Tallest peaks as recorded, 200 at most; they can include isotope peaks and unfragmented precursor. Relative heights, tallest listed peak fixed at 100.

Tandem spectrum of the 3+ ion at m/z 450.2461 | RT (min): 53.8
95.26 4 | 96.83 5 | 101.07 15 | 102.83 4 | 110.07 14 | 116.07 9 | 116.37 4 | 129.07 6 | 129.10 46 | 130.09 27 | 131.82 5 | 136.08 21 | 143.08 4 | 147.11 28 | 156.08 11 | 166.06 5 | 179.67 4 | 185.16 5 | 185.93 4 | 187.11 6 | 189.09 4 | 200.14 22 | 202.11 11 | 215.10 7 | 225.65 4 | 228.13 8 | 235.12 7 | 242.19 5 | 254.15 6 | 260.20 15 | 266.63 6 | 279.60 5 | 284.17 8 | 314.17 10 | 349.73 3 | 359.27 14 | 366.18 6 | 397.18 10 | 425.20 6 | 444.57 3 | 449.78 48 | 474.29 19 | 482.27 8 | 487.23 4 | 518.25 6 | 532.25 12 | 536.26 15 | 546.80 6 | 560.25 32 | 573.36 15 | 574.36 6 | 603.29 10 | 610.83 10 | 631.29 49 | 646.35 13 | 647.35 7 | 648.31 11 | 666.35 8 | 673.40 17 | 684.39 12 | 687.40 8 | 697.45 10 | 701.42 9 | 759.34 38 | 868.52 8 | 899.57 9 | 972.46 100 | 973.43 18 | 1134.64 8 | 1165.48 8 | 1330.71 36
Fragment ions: 147.11 (y(1)), 260.20 (y(2)), 359.27 (y(3)), 474.29 (y(4)), 573.36 (y(5)), 701.42 (y(6)), 610.83 (y(10)^2+), 648.31 (b(5)), 129.10 (y(1)-H2O), 130.09 (y(1)-NH3), 242.19 (y(2)-H2O), 684.39 (y(6)-NH3), 397.18 (b(3)-NH3), 560.25 (b(4)-NH3), 631.29 (b(5)-NH3), 759.34 (b(6)-NH3), 972.46 (b(8)-H2O), 973.43 (b(8)-NH3), 536.26 (b(9)-H2O^2+), 101.07 (a(1)), 444.57 (p-NH3^3+), 187.11 (internal VD-CO), 200.14 (internal QV-CO), 215.10 (internal VD), 228.13 (internal QV), 314.17 (internal VDV), 136.08 (imm Y), 574.36 (y(5) isotope)
Shortlist:
1. QERYAQVDVIK	0.99
Modified residues: none
Calculated mass: 1347.7147 Da
Precursor error: +1.3 ppm

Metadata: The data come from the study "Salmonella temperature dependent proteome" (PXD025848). The sample comes from Salmonella enterica subsp. enterica serovar Typhimurium str. 14028S. Experimental condition: strain: 14028s (NCTC 12023); genotype: wild type; material: whole cell lysate; treatment: growth temperature 20 °C; medium: LB medium. Enzyme used for proteolysis: trypsin. Instrument: Q Exactive.